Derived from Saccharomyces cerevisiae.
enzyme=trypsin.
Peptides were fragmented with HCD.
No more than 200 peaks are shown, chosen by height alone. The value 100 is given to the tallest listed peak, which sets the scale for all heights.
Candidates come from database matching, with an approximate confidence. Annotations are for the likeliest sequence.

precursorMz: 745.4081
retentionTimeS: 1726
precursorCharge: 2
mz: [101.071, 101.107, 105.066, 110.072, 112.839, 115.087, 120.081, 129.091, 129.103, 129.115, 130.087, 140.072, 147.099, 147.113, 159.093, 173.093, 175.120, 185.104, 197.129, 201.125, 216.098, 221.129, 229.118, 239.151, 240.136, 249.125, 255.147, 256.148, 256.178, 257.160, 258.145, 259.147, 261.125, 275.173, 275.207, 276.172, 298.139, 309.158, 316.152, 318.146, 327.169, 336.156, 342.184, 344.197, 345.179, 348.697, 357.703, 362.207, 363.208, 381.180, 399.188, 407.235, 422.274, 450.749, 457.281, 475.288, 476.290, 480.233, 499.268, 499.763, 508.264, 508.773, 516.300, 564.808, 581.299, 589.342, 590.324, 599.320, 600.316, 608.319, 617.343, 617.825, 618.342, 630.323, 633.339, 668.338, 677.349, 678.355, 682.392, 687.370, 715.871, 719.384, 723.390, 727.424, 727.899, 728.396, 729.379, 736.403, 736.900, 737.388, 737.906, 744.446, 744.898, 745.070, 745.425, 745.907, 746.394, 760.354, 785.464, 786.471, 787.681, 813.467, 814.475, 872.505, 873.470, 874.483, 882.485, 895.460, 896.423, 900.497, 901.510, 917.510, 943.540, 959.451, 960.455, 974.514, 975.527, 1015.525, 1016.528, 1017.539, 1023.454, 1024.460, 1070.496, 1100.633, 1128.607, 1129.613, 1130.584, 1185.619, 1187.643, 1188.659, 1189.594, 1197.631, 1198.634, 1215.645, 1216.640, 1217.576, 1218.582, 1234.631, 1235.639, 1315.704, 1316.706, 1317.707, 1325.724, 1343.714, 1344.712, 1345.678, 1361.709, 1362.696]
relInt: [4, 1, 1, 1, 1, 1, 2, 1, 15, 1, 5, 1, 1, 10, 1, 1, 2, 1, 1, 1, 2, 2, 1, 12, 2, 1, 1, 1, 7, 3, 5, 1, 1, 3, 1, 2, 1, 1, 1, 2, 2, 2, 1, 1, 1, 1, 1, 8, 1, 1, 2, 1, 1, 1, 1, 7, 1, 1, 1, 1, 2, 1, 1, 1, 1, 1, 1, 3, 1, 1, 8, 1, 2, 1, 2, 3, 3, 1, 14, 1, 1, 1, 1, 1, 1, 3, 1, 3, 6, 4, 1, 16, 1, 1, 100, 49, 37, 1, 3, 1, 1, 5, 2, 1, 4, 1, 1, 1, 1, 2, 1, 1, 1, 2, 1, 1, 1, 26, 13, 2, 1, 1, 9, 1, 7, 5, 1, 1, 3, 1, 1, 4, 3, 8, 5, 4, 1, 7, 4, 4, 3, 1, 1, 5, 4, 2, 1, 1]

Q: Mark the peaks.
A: 101.07 -> Q immonium, 101.11 -> K immonium, 129.10 -> y1-H2O, 129.12 -> R immonium, 130.09 -> y1-NH3, 147.11 -> y1, 197.13 -> internal PV, 201.13 -> internal LS, 216.10 -> internal SQ, 229.12 -> internal DL, 239.15 -> b2-NH3, 256.18 -> b2, 257.16 -> y2-H2O, 258.15 -> y2-NH3, 259.15 -> y2-NH3 13C, 261.13 -> internal PY, 275.17 -> y2, 298.14 -> internal SDL-H2O, 316.15 -> internal SDL, 344.20 -> y3-H2O, 345.18 -> y3-NH3, 348.70 -> b6-H2O(2+), 357.70 -> b6(2+), 362.21 -> y3, 363.21 -> y3 13C, 399.19 -> internal PVSD, 407.24 -> b7(2+), 450.75 -> b8(2+), 457.28 -> y4-H2O, 475.29 -> y4, 476.29 -> y4 13C, 499.27 -> b4-NH3, 508.26 -> b9(2+), 516.30 -> b4, 564.81 -> b10(2+), 590.32 -> y5, 599.32 -> b11-H2O(2+), 600.32 -> b5-NH3, 608.32 -> b11(2+), 617.34 -> b5, 617.83 -> y11(2+), 618.34 -> b5 13C, 677.35 -> y6, 678.36 -> y6 13C, 687.37 -> y12-NH3(2+), 736.40 -> precursor-H2O(2+), 736.90 -> precursor-NH3(2+), 785.46 -> a7, 786.47 -> a7 13C, 813.47 -> b7, 814.48 -> b7 13C, 872.51 -> a8, 873.47 -> y8, 882.49 -> b8-H2O, 900.50 -> b8, 974.51 -> y9, 1015.53 -> b9, 1016.53 -> b9 13C, 1017.54 -> b9 13C2, 1128.61 -> b10, 1129.61 -> b10 13C, 1187.64 -> a11, 1197.63 -> b11-H2O, 1198.63 -> b11-H2O 13C, 1215.65 -> b11, 1216.64 -> b11 13C, 1234.63 -> y11, 1235.64 -> y11 13C, 1315.70 -> a12, 1316.71 -> a12 13C, 1317.71 -> a12 13C2, 1343.71 -> b12, 1344.71 -> b12 13C

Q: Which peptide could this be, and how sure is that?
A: VRPYTPVSDLSQK
Match confidence: firm, 99%
Alternative assignments: none

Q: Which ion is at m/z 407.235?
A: The peak at m/z 407.235 is b7(2+): the first 7 residues (VRPYTPV), charge 2+.